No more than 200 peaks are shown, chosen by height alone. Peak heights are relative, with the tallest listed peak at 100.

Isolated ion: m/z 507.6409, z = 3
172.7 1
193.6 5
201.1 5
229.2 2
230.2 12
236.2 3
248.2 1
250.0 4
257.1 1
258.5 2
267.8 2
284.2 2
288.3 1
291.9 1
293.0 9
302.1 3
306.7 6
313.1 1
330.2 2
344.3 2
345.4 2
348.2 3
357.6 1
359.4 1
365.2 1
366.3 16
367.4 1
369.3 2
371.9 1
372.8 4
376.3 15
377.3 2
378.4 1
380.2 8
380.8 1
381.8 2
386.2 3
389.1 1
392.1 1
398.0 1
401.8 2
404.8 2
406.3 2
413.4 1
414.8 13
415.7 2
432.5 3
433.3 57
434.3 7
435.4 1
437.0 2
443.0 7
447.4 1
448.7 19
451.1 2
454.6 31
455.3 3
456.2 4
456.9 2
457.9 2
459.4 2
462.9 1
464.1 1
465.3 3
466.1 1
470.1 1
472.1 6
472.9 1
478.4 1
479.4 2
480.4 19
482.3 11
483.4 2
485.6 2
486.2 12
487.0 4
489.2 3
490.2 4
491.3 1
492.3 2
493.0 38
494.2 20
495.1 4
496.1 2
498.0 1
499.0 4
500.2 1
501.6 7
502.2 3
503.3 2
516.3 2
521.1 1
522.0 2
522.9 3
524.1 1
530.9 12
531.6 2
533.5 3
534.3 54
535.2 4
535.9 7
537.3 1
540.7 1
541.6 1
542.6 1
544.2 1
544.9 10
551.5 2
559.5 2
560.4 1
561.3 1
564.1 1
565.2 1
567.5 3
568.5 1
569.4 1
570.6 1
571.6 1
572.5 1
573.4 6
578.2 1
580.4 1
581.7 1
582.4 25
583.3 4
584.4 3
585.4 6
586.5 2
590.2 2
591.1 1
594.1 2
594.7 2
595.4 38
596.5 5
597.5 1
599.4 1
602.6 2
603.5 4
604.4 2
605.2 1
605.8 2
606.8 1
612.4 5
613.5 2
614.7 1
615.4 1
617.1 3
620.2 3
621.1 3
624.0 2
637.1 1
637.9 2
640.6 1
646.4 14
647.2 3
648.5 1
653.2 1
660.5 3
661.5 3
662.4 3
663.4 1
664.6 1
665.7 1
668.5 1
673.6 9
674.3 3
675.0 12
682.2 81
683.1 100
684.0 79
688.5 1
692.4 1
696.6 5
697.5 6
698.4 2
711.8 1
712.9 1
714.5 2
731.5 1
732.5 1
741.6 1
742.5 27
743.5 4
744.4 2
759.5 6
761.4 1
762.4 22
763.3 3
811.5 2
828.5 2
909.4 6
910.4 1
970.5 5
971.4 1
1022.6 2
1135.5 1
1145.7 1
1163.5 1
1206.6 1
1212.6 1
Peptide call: (+229.16)-RLLFC(+125.05)TGK(+229.16)
Conf.: weak, 50%
Not ruled out: (+229.16)-RLIFC(+125.05)TGK(+229.16) (weak, 50%)
Measured neutral mass: 1519.901 Da
Peak labels (first sequence):
y1	376.3
y1 isotope	377.3
b4++	380.2
y4++	381.8
b1	386.2
y2	433.3
y2 isotope	434.3
y5++	455.3
b2-NH3	482.3
b2-NH3 isotope	483.4
y3	534.3
y3 isotope	535.2
b6++	544.9
b7++	573.4
b3-NH3	595.4
b3-NH3 isotope	596.5
b3	612.4
b3 isotope	613.5
b4-NH3	742.5
b4-NH3 isotope	743.5
b4	759.5
y4	762.4
y4 isotope	763.3
y5	909.4
y5 isotope	910.4

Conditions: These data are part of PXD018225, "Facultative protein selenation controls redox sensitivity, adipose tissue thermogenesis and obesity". Organism of origin: Mus musculus. Proteins were subjected to digestion with trypsin. Fragmentation: CID; instrument: LTQ Orbitrap Velos. Expect fragment mass errors of up to 0.5 m/z.